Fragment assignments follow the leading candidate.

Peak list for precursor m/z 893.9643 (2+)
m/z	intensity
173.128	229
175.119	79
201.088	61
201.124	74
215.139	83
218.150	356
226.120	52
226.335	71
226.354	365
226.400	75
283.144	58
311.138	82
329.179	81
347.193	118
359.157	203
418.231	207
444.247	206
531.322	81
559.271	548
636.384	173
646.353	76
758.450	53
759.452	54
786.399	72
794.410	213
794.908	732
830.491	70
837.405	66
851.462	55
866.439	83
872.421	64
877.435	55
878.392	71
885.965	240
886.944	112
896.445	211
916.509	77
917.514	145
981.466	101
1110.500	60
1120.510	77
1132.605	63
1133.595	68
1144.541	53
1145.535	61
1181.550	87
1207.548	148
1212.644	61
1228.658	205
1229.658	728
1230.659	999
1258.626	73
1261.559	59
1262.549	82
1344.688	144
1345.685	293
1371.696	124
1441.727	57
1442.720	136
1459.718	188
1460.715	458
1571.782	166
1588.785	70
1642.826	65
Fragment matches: 218.150 y2 +AK; 347.193 y3 +E; 418.231 y4 +A; 758.450 y7 +NLL; 916.509 y9 +SA; 1228.658 y12 +PSQ; 201.124 b2 +SL; 444.247 b4 +KD; 559.271 b5 +D; 329.179 y3-H2O; 173.128 a2; 359.157 internal KDD
Top hit: SLKDDPSQSANLLAEAK
Conf.: 0.99
Elemental formula: C75H127N21O29
Calculated mass: 1785.9109 Da
Bonds covered: 8 of 16
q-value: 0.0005
Species: Staphylococcus aureus
Peptide ends: one end was not made by the enzyme
Order not shown by the fragments: S1-L2, K3-D4, P6-Q8, S9-A10, N11-L13, A16-K17

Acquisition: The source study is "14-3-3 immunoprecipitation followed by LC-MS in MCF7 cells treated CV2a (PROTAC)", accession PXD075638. Organism(s): Homo sapiens. Recorded for this sample: strain: MCF7; material: cells; extract: pan-14-3-3 immunoprecipitation. The digesting enzyme was trypsin. Spectra were acquired by HCD fragmentation; the instrument was Orbitrap Exploris 480.